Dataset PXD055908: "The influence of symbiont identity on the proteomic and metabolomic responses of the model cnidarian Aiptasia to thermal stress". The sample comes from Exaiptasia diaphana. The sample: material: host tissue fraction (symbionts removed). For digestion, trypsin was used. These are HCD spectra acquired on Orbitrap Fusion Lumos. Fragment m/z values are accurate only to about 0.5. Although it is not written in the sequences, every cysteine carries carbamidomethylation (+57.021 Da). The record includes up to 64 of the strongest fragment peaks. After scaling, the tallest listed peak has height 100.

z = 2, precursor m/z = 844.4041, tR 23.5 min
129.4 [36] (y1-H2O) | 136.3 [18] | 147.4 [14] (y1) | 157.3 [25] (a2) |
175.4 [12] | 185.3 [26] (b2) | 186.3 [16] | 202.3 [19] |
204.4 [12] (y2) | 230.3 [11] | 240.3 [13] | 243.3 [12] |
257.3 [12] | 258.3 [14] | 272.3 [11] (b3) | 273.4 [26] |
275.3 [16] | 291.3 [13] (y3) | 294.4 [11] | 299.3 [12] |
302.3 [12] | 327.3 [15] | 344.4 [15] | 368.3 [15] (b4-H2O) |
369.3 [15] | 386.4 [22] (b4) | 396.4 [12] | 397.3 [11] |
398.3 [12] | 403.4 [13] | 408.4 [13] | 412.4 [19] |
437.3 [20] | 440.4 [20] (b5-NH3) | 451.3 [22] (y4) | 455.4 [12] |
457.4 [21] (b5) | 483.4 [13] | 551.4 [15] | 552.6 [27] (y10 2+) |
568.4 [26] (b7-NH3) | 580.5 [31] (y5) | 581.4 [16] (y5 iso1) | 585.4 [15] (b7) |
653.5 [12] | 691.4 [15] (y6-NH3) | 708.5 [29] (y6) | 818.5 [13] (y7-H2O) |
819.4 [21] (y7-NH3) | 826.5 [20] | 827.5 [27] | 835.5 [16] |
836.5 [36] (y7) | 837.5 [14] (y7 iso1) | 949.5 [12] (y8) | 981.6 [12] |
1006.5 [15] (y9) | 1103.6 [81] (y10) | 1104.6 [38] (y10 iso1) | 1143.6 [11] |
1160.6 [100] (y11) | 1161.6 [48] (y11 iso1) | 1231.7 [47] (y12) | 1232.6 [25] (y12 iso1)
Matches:
1. ALSNAAGPGLQQECSGK - 99%
Mods: only the fixed ones; Chemical formula: C68H114N22O26S; Error: -3.5 ppm; Intensity explained: 64%; From protein: Poly [ADP-ribose] polymerase (A0A913YFI5); Position in protein: 1191-1207; Neutral mass: 1686.794 Da; Order taken from the database: A1-L2